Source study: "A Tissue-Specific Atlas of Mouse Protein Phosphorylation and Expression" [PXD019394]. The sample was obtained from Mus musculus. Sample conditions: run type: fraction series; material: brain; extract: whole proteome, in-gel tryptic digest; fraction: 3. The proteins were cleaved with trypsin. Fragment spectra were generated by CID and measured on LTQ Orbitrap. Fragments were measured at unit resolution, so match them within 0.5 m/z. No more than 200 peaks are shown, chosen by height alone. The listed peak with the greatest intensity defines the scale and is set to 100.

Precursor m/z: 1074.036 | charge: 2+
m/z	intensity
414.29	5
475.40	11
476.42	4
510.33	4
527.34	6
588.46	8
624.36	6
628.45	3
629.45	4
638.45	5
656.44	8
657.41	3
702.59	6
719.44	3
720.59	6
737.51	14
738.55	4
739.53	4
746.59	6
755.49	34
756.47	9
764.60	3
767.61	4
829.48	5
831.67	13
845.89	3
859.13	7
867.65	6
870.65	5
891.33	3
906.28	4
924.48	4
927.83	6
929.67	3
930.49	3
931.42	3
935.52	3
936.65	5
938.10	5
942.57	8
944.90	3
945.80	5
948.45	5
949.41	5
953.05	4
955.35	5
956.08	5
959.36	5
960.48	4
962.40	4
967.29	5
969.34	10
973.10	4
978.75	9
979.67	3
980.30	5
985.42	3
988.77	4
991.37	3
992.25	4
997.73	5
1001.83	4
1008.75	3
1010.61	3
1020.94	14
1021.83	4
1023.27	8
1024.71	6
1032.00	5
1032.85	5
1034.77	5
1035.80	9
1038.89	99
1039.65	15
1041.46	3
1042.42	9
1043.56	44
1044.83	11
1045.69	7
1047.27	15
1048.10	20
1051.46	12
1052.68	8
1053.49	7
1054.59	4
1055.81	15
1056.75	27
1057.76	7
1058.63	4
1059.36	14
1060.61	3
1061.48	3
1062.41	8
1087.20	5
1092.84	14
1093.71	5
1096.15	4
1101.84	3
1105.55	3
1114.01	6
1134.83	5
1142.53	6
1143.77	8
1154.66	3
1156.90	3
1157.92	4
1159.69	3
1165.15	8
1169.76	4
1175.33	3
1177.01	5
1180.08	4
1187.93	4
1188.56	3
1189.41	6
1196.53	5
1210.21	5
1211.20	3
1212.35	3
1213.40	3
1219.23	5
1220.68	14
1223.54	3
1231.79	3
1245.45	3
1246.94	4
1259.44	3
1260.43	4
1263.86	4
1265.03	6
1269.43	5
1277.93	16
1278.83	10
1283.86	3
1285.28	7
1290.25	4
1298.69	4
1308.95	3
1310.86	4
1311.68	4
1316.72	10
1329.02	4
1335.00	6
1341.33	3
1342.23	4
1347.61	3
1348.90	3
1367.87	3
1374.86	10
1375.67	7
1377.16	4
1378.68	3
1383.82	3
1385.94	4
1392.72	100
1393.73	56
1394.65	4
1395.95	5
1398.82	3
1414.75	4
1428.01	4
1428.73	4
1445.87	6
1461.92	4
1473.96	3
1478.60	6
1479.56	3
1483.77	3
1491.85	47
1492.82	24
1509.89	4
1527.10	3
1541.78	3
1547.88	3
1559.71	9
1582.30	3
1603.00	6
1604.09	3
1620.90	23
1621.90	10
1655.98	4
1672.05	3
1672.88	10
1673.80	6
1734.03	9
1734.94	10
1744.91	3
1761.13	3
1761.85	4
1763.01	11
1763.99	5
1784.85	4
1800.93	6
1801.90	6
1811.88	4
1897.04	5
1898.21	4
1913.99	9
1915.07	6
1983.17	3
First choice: GDQILEVN[+0.9840]GQNFENIQLSK, 99%
Modifications: deamidation on N8; Formula: C92H147N25O34; Intensity explained: 40%; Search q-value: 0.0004; Species: Mus musculus
Peak assignments: 414.29 (b4+), 475.40 (y4+), 476.42 (y4+ 13C), 510.33 (b5-NH3+), 527.34 (b5+), 588.46 (y5+), 628.45 (a6+), 638.45 (b6-H2O+), 656.44 (b6+), 657.41 (b6+ 13C), 702.59 (y6+), 737.51 (b7-H2O+), 755.49 (b7+), 756.47 (b7+ 13C), 831.67 (y7+), 870.65 (b8+), 978.75 (y8+), 979.67 (y8+ 13C), 1055.81 (b10+), 1092.84 (y9+), 1093.71 (y9+ 13C), 1169.76 (b11+), 1220.68 (y10+), 1277.93 (y11+), 1278.83 (y11+ 13C), 1298.69 (b12-H2O+), 1316.72 (b12+), 1374.86 (y12-H2O+), 1392.72 (y12+), 1393.73 (y12+ 13C), 1428.73 (b13-NH3+), 1445.87 (b13+), 1491.85 (y13+), 1492.82 (y13+ 13C), 1541.78 (b14-H2O+), 1559.71 (b14+), 1620.90 (y14+), 1621.90 (y14+ 13C), 1672.88 (b15+), 1673.80 (b15+ 13C), 1734.03 (y15+), 1734.94 (y15+ 13C), 1800.93 (b16+), 1801.90 (b16+ 13C), 1897.04 (b17-NH3+), 1898.21 (b17-NH3+ 13C), 1913.99 (b17+), 1915.07 (b17+ 13C)